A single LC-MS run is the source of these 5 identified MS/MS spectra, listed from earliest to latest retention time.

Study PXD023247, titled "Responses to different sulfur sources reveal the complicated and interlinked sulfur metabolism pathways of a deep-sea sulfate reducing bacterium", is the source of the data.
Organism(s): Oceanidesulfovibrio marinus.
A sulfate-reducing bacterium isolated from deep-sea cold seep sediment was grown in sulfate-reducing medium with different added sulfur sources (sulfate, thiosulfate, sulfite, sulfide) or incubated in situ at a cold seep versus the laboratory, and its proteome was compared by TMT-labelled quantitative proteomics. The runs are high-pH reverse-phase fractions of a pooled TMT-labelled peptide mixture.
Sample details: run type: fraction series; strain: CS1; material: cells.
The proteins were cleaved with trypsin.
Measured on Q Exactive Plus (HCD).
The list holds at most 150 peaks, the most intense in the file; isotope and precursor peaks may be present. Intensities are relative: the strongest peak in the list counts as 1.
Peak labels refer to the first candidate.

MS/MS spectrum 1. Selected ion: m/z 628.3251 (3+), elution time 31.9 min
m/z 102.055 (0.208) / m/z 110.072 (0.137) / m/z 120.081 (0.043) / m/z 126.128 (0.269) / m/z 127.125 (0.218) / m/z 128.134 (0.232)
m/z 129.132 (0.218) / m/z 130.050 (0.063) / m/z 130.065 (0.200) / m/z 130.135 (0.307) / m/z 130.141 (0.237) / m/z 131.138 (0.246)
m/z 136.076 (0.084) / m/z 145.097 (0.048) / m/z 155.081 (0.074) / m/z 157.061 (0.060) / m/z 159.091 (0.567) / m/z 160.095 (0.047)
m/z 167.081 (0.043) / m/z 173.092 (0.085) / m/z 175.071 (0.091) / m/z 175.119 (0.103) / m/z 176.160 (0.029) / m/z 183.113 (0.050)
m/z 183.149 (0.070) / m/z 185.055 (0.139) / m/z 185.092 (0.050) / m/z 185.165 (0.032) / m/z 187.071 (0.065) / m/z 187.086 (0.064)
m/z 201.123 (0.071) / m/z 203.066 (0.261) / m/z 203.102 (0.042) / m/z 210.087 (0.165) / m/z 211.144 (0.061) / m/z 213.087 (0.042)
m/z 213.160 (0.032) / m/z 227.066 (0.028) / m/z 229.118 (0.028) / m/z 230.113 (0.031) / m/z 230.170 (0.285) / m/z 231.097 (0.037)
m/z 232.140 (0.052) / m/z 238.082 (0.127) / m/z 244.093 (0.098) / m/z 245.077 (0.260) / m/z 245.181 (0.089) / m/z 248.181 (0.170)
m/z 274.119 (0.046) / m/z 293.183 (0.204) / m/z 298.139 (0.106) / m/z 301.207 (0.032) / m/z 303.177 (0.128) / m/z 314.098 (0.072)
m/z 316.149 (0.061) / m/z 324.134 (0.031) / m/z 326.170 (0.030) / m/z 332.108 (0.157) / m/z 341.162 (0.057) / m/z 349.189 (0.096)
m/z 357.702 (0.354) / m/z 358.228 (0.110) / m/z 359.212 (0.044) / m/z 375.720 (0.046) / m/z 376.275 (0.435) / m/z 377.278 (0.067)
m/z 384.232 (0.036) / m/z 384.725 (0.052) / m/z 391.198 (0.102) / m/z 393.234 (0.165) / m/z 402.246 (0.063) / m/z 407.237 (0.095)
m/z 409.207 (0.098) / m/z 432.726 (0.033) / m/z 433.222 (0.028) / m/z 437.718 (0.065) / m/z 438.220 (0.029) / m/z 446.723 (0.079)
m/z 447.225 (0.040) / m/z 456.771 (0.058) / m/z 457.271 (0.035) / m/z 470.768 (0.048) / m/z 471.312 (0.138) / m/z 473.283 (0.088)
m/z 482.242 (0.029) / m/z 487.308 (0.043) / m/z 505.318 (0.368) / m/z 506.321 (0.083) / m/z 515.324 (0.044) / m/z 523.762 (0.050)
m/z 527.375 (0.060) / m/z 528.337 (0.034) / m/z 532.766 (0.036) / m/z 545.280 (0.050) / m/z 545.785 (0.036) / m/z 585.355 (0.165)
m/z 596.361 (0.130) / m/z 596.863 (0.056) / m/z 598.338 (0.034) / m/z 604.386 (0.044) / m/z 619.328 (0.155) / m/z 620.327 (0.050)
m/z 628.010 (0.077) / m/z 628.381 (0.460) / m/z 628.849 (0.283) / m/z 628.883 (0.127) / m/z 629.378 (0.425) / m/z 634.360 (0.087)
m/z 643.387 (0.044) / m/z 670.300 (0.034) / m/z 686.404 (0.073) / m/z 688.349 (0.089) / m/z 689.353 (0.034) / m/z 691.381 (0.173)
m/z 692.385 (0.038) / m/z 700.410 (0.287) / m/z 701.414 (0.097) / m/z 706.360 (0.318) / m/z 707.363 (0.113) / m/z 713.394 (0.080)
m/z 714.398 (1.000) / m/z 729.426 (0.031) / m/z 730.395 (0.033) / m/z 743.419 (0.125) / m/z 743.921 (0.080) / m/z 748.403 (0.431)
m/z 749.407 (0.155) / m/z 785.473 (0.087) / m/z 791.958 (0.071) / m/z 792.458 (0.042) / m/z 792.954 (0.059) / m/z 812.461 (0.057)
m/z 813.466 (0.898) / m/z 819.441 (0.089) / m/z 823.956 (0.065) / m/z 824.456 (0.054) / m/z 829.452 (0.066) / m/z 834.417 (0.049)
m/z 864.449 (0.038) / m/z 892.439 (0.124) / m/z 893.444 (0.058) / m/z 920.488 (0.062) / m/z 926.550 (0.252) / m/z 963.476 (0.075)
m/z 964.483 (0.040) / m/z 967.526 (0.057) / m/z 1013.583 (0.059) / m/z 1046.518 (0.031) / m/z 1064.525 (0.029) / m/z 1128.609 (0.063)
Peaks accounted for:
102.055: imm(E)
126.128: reporter ion
127.125: reporter ion
128.134: reporter ion
129.132: reporter ion
130.135: reporter ion
130.141: reporter ion
131.138: reporter ion
136.076: imm(Y)
159.091: imm(W)
160.095: imm(W) isotope
230.113: internal TAG
230.170: intact tag
244.093: internal GGE
376.275: y1
377.278: y1 isotope
393.234: b1
487.308: y2-H2O
505.318: y2
506.321: y2 isotope
619.328: b3
620.327: b3 isotope
634.360: y3
688.349: b4-H2O
689.353: b4-H2O isotope
691.381: y4
692.385: y4 isotope
706.360: b4
707.363: b4 isotope
730.395: y5-H2O
748.403: y5
749.407: y5 isotope
819.441: y6
864.449: a5
892.439: b5
893.444: b5 isotope
920.488: y7
963.476: b6
964.483: b6 isotope
1046.518: b7-H2O
1064.525: b7
Candidate: (+229.16)-YPESWATAGGEEK(+229.16) - 99%
Intensity explained: 36% | Precursor neutral mass: 1881.953 Da

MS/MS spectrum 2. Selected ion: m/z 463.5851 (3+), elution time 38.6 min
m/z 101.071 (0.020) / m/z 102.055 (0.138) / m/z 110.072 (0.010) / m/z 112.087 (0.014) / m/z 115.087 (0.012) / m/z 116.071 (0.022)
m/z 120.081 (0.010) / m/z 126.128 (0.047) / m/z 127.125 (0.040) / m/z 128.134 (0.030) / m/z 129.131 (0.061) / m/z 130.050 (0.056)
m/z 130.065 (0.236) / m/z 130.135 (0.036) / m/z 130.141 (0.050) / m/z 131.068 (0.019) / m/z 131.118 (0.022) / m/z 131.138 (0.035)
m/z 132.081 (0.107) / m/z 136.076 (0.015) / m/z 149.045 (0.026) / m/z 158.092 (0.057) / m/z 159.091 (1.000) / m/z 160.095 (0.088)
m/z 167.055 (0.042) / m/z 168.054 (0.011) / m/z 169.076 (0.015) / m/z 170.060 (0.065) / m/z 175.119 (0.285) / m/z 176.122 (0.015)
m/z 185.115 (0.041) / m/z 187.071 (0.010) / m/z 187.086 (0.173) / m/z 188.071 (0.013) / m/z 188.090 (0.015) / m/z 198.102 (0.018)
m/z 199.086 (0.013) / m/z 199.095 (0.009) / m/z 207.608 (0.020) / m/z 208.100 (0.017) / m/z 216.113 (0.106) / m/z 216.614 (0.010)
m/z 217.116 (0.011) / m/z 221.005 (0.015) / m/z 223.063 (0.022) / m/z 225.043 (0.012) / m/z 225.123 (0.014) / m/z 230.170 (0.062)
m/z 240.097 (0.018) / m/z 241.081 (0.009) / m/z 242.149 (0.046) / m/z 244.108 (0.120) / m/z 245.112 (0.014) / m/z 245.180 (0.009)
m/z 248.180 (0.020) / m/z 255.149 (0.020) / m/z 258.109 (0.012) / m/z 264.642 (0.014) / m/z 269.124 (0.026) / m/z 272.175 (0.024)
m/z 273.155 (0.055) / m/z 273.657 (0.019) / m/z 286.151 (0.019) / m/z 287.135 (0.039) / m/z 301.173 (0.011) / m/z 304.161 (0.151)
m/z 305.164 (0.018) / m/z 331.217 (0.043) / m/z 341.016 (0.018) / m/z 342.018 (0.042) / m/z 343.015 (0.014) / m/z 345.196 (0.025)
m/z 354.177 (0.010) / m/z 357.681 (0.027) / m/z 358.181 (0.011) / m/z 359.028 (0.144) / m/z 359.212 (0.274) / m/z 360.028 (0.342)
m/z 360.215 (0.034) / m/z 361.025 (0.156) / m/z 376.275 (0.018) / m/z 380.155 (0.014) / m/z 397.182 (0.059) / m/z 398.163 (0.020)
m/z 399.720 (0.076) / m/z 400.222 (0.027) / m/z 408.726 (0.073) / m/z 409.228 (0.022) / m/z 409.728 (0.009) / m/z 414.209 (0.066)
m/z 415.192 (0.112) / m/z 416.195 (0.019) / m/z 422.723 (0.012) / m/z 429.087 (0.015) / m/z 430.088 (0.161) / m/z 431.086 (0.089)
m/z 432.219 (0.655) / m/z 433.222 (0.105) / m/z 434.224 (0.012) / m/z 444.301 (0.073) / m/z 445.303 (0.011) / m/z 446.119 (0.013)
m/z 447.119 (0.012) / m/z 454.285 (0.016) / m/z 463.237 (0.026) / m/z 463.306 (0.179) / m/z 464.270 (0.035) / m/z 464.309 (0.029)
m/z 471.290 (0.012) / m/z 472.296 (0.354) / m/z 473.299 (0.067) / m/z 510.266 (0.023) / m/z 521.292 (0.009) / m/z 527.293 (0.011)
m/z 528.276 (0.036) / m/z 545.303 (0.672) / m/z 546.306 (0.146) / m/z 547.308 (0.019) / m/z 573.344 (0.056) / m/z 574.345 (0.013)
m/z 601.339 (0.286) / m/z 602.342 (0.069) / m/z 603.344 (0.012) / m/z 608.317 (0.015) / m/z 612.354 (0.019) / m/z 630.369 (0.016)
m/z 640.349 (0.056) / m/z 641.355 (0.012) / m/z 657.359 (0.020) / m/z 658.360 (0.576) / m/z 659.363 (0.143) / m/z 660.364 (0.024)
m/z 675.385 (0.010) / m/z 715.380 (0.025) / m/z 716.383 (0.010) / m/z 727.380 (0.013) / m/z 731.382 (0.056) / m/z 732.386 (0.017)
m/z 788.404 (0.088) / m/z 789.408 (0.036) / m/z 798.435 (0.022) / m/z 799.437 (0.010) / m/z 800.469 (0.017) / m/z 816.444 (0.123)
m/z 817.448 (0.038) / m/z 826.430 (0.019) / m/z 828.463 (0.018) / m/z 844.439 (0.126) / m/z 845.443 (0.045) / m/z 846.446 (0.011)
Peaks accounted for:
101.071: imm(Q)
102.055: imm(E)
112.087: imm(R-NH3)
126.128: reporter ion
127.125: reporter ion
128.134: reporter ion
129.131: reporter ion
130.135: reporter ion
130.141: reporter ion
131.138: reporter ion
158.092: y1-NH3
159.091: imm(W)
160.095: imm(W) isotope
175.119: y1
176.122: y1 isotope
187.071: internal EG
207.608: y3-H2O++
208.100: y3-NH3++
216.113: internal GW-CO
217.116: internal GW-CO isotope
230.170: intact tag
240.097: internal QE-H2O
242.149: internal LQ
244.108: internal GW
245.112: internal GW isotope
258.109: internal QE
264.642: y4-NH3++
273.155: y4++
273.657: y4++ isotope
286.151: y2-H2O
287.135: y2-NH3
304.161: y2
305.164: y2 isotope
331.217: a1
357.681: y5-NH3++
358.181: y5-NH3++ isotope
359.212: b1
360.215: b1 isotope
414.209: y3-H2O
415.192: y3-NH3
416.195: y3-NH3 isotope
432.219: y3
433.222: y3 isotope
434.224: y3 2nd isotope
444.301: a2
445.303: a2 isotope
454.285: b2-H2O
472.296: b2
473.299: b2 isotope
527.293: y4-H2O
528.276: y4-NH3
545.303: y4
546.306: y4 isotope
547.308: y4 2nd isotope
573.344: a3
574.345: a3 isotope
601.339: b3
602.342: b3 isotope
603.344: b3 2nd isotope
630.369: a4
640.349: b4-H2O
641.355: b4-H2O isotope
658.360: b4
659.363: b4 isotope
660.364: b4 2nd isotope
731.382: y5
732.386: y5 isotope
788.404: y6
789.408: y6 isotope
816.444: a5
817.448: a5 isotope
826.430: b5-H2O
844.439: b5
845.443: b5 isotope
846.446: b5 2nd isotope
Candidate: (+229.16)-ELEGWLQER - 99%
Intensity explained: 71% | Precursor neutral mass: 1387.733 Da

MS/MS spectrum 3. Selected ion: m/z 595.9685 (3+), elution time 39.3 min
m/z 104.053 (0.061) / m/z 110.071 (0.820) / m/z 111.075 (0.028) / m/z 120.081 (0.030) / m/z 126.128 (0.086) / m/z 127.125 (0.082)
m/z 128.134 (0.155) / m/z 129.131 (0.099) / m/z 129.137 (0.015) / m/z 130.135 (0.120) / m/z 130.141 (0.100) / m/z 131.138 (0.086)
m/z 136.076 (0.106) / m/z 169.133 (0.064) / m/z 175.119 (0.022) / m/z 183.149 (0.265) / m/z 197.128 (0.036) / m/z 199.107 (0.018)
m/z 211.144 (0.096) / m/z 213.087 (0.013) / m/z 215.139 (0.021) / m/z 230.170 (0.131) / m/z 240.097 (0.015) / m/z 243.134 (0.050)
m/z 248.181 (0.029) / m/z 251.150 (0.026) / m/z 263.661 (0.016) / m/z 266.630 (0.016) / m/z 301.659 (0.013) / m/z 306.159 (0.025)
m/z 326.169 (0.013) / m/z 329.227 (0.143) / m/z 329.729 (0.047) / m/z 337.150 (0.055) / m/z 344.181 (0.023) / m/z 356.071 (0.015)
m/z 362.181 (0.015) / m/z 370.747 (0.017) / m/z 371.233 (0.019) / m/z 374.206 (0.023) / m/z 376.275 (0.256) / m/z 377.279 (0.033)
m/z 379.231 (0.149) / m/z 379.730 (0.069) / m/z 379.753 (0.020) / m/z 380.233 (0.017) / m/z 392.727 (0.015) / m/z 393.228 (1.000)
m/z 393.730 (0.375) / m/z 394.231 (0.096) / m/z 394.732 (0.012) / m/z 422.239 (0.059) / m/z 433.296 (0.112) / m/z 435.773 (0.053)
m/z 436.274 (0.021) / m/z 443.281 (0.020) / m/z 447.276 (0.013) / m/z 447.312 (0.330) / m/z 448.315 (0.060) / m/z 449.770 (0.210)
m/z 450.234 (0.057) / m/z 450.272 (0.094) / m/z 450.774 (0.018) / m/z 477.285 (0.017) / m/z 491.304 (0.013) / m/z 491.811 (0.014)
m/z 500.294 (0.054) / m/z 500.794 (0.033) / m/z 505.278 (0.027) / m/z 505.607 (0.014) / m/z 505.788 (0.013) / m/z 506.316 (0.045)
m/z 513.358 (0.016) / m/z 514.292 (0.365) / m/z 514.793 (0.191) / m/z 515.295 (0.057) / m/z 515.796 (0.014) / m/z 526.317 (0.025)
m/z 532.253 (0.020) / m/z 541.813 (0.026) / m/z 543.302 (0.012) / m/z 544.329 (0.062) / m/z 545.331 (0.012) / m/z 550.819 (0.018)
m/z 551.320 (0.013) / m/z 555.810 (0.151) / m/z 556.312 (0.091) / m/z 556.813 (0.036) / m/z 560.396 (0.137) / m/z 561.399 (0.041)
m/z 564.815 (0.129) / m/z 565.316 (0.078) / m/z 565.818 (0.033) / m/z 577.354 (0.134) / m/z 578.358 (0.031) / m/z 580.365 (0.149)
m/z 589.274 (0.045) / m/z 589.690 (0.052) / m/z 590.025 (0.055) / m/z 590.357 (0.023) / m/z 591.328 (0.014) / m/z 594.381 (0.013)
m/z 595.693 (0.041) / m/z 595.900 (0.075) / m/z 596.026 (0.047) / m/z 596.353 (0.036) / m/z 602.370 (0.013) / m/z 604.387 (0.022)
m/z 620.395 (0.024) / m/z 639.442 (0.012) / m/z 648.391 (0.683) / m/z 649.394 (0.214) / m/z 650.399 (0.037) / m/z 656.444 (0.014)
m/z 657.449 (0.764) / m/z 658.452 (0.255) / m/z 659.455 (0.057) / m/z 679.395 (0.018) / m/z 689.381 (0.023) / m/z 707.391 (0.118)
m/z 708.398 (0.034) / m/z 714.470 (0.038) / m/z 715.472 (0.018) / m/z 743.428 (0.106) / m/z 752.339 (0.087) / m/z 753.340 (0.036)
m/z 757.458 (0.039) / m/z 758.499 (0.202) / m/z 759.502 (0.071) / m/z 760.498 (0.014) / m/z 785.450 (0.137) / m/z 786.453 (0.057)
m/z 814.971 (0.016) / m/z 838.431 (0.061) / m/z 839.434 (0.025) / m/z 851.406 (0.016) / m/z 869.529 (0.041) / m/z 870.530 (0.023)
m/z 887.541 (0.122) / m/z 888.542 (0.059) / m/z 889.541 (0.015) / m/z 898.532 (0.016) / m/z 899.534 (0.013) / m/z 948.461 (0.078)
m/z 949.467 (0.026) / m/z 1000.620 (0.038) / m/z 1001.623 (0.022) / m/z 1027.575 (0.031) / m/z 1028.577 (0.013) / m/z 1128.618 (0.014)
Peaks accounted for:
104.053: imm(M)
126.128: reporter ion
127.125: reporter ion
128.134: reporter ion
129.131: reporter ion
129.137: reporter ion
130.135: reporter ion
130.141: reporter ion
131.138: reporter ion
136.076: imm(Y)
175.119: y1
230.170: intact tag
266.630: y4++
306.159: y2
443.281: b2
526.317: b3-H2O
532.253: y4
544.329: b3
545.331: b3 isotope
589.274: y5
679.395: a4
689.381: b4-H2O
707.391: b4
708.398: b4 isotope
752.339: y6
753.340: y6 isotope
838.431: b5
839.434: b5 isotope
851.406: y7
948.461: y8
949.467: y8 isotope
Candidate: (+229.16)-NVTYMPVYGPEMR - 90%
Intensity explained: 15% | Precursor neutral mass: 1784.884 Da
Likely interfering peptide: (+229.16)-YLAAHLETPLAK(+229.16)/3 at m/z 595.69, with y1 376.275, y2 447.312, b2 506.316, y3 560.396, b3 577.354, b4 648.391, y4 657.449, y5 758.499, b5 785.450, y6 887.541, b6 898.532, y7 1000.620, b7 1027.575, b8 1128.618

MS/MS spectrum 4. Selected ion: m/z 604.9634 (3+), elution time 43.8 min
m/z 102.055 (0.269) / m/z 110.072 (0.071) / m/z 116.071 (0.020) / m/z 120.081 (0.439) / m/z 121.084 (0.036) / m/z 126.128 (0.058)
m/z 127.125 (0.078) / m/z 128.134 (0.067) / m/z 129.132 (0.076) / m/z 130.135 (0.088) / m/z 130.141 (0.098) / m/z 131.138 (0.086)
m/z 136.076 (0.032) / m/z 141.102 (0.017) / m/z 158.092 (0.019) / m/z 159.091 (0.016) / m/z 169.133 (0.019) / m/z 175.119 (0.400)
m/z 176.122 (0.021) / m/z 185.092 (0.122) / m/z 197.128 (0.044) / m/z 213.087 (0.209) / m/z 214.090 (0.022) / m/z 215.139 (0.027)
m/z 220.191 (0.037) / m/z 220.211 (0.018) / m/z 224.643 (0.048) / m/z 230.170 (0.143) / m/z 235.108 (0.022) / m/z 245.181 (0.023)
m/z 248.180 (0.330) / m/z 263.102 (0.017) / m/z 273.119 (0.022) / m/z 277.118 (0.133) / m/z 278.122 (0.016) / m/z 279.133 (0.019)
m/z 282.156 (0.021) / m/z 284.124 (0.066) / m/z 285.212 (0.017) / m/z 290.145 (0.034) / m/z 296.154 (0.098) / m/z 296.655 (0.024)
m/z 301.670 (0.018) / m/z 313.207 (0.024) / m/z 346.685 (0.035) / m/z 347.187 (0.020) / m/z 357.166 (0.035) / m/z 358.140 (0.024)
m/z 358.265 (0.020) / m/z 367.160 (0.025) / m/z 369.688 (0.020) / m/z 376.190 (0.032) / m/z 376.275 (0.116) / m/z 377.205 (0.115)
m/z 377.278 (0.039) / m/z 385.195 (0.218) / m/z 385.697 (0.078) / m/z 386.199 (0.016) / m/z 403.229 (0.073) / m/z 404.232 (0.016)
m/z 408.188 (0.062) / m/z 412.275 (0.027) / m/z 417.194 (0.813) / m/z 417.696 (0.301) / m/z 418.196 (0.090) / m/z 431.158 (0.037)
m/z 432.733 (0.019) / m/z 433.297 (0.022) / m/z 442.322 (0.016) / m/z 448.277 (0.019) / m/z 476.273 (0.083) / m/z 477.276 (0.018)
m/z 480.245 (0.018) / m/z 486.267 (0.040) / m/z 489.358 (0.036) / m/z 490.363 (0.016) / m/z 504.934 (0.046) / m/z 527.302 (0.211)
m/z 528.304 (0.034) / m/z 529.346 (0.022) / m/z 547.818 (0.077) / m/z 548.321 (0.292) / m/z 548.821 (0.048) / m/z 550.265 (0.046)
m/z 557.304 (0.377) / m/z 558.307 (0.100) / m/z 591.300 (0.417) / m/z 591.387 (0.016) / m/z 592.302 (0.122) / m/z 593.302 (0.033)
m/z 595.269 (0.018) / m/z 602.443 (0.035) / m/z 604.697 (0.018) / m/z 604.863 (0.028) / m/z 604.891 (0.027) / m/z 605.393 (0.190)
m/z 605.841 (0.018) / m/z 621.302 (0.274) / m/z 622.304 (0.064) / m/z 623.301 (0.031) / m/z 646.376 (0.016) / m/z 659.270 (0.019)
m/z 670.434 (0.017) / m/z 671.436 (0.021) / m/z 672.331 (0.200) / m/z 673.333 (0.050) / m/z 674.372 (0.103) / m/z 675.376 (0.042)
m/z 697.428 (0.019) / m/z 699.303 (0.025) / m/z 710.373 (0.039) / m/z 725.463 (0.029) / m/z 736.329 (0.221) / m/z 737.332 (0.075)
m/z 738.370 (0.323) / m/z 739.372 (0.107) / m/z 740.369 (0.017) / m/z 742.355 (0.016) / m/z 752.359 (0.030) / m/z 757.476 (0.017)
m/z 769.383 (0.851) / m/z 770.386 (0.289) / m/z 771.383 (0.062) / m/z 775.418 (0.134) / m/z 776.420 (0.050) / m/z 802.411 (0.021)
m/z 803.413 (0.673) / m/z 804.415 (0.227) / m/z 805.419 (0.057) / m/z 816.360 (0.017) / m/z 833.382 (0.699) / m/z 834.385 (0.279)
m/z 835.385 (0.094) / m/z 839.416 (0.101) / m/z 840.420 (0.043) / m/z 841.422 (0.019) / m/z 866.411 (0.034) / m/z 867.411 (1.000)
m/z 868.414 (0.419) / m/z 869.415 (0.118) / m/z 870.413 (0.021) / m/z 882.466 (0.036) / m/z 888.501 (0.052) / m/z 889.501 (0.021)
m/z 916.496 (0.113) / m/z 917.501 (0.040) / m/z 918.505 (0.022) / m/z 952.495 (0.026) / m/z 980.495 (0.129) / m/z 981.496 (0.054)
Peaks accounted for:
102.055: imm(E)
120.081: imm(F)
121.084: imm(F) isotope
126.128: reporter ion
127.125: reporter ion
128.134: reporter ion
129.132: reporter ion
130.135: reporter ion
130.141: reporter ion
131.138: reporter ion
158.092: y1-NH3
175.119: y1
176.122: y1 isotope
185.092: internal PD-CO
213.087: internal PD
214.090: internal PD isotope
230.170: intact tag
235.108: internal DF-CO
263.102: internal DF
273.119: y2-NH3
277.118: internal FE
278.122: internal FE isotope
284.124: internal PDA
290.145: y2
377.205: b1
385.195: y7-CH4SO++
385.697: y7-CH4SO++ isotope
386.199: y7-CH4SO++ 2nd isotope
403.229: y3
404.232: y3 isotope
408.188: y7-H2O++
412.275: b2-CH4SO
417.194: y7++
417.696: y7++ isotope
418.196: y7++ 2nd isotope
431.158: internal PDAM(+15.99)
448.277: a2
476.273: b2
477.276: b2 isotope
486.267: y4-CH4SO
527.302: b3-CH4SO
528.304: b3-CH4SO isotope
550.265: y4
557.304: y5-CH4SO
558.307: y5-CH4SO isotope
591.300: b3
592.302: b3 isotope
593.302: b3 2nd isotope
621.302: y5
622.304: y5 isotope
659.270: internal PDAM(+15.99)LD
672.331: y6-CH4SO
673.333: y6-CH4SO isotope
674.372: b4-CH4SO
675.376: b4-CH4SO isotope
710.373: a4
736.329: y6
737.332: y6 isotope
738.370: b4
739.372: b4 isotope
740.369: b4 2nd isotope
769.383: y7-CH4SO
770.386: y7-CH4SO isotope
771.383: y7-CH4SO 2nd isotope
803.413: b5-CH4SO
804.415: b5-CH4SO isotope
805.419: b5-CH4SO 2nd isotope
816.360: y7-NH3
833.382: y7
834.385: y7 isotope
835.385: y7 2nd isotope
839.416: a5
840.420: a5 isotope
841.422: a5 2nd isotope
867.411: b5
868.414: b5 isotope
869.415: b5 2nd isotope
870.413: b5 3rd isotope
882.466: y8-CH4SO
916.496: b6-CH4SO
917.501: b6-CH4SO isotope
918.505: b6-CH4SO 2nd isotope
952.495: a6
980.495: b6
981.496: b6 isotope
Candidate: (+229.16)-M(+15.99)VDFEIPDAM(+15.99)LDR - 99%
Intensity explained: 82% | Precursor neutral mass: 1811.868 Da

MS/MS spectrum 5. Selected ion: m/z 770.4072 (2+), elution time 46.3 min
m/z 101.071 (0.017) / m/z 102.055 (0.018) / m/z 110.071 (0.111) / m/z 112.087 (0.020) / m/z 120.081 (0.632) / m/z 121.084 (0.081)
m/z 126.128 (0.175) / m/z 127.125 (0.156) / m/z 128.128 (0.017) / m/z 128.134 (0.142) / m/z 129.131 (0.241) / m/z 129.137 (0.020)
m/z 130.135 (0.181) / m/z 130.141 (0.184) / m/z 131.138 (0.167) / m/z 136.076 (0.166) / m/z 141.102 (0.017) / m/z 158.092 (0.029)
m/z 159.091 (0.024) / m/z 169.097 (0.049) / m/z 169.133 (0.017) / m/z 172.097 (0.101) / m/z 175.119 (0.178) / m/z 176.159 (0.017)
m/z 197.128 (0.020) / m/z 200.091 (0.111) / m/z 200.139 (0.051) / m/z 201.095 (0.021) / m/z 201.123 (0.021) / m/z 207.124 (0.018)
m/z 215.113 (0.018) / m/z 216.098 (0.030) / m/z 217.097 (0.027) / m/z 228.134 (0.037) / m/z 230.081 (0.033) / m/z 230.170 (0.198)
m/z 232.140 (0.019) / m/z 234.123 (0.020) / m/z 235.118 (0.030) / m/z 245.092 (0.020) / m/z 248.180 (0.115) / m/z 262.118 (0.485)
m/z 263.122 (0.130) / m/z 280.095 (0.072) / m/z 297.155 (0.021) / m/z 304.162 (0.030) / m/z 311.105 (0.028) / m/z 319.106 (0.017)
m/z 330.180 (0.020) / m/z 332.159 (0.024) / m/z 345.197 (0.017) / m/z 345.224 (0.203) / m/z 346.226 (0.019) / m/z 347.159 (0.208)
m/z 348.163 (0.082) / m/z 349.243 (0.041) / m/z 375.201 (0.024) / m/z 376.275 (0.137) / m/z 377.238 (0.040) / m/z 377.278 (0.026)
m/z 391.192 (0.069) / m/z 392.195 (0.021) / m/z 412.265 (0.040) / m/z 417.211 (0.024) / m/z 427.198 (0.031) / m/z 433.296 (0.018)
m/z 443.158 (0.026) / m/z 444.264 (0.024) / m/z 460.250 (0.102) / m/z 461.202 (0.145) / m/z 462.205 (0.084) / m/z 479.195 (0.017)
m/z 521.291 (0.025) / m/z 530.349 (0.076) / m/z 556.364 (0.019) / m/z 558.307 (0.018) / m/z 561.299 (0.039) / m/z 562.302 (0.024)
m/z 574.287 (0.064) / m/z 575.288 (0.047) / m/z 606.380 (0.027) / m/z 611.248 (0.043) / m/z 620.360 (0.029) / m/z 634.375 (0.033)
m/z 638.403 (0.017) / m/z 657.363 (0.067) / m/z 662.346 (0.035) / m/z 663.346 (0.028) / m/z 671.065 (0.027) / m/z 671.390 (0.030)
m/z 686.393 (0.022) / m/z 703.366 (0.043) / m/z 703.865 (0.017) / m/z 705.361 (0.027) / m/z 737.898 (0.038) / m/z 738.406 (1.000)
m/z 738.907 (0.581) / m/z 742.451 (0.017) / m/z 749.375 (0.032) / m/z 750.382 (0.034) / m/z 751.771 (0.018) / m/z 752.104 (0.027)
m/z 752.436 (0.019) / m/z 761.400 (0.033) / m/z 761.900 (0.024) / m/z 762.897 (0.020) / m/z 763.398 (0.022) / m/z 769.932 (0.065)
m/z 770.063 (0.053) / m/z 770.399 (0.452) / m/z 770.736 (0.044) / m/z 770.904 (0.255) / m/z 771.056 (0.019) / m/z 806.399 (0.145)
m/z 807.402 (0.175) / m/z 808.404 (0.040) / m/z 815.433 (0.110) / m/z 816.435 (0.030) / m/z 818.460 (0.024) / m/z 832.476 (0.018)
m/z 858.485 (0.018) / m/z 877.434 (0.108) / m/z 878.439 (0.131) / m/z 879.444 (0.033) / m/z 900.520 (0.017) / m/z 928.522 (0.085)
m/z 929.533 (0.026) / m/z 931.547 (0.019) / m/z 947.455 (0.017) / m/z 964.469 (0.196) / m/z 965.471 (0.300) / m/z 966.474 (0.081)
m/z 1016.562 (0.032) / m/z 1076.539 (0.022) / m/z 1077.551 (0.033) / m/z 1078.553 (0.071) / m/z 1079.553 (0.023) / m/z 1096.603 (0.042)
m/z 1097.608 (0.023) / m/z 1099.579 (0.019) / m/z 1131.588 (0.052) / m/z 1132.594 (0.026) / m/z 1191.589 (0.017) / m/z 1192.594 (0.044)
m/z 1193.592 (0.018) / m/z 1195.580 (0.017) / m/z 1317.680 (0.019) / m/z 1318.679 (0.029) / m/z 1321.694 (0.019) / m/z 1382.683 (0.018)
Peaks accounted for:
112.087: imm(R-NH3)
120.081: imm(F)
121.084: imm(F) isotope
126.128: reporter ion
127.125: reporter ion
128.128: reporter ion
128.134: reporter ion
129.131: reporter ion
129.137: reporter ion
130.135: reporter ion
130.141: reporter ion
131.138: reporter ion
158.092: y1-NH3
175.119: y1
215.113: y2-NH3
230.170: intact tag
232.140: y2
345.224: y3
346.226: y3 isotope
349.243: a1
377.238: b1
460.250: y4
521.291: b3
606.380: a4
634.375: b4
738.406: p-CH4SO++
738.907: p-CH4SO++ isotope
761.400: p-H2O++
761.900: p-H2O++ isotope
770.399: p++
770.904: p++ isotope
1016.562: b8-CH4SO
1099.579: y11-CH4SO
1131.588: b9-CH4SO
1132.594: b9-CH4SO isotope
1195.580: b9
Candidate: (+229.16)-FGSIAM(+15.99)LDDLGR - 99%
Intensity explained: 48% | Precursor neutral mass: 1538.800 Da